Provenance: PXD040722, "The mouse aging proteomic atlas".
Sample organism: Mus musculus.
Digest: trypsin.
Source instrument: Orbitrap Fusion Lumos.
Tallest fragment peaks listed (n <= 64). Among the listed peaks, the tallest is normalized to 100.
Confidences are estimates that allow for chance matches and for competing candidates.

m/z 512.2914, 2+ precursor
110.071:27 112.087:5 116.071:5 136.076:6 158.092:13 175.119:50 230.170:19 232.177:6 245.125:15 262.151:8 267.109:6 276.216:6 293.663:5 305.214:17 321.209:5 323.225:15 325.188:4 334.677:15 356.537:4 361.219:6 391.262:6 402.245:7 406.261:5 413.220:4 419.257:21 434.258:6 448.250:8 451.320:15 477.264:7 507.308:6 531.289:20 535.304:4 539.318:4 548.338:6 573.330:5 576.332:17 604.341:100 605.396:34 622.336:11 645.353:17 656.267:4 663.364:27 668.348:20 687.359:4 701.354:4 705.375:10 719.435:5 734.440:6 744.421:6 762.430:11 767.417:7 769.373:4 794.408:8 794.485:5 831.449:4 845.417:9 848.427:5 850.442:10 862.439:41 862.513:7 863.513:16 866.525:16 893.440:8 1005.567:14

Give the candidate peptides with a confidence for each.
(+304.21)-DGVSVSR
Match confidence: 0.99
Competing matches: none in contention

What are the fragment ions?
y6 = 604.34, y1 = 175.12, b4 = 663.36, b3 = 576.33, b4-H2O = 645.35, intact tag = 305.21, y2-NH3 = 245.13, y1-NH3 = 158.09, b5 = 762.43, y2 = 262.15, y4 = 448.25, b2 = 477.26, a3 = 548.34, y3 = 361.22, a5 = 734.44, b5-H2O = 744.42, imm R-NH3 = 112.09, b6-H2O = 831.45

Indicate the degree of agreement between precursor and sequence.
Expected m/z 512.2913; deviation +0.1 ppm.

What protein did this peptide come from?
Mevalonate kinase (Mvk, Q9R008), residues 170 to 176.

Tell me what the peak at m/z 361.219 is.
The signal at m/z 361.219 corresponds to y3, namely the last 3 residues (VSR), charge 1+.

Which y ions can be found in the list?
y1, y2, y3, y4 and y6.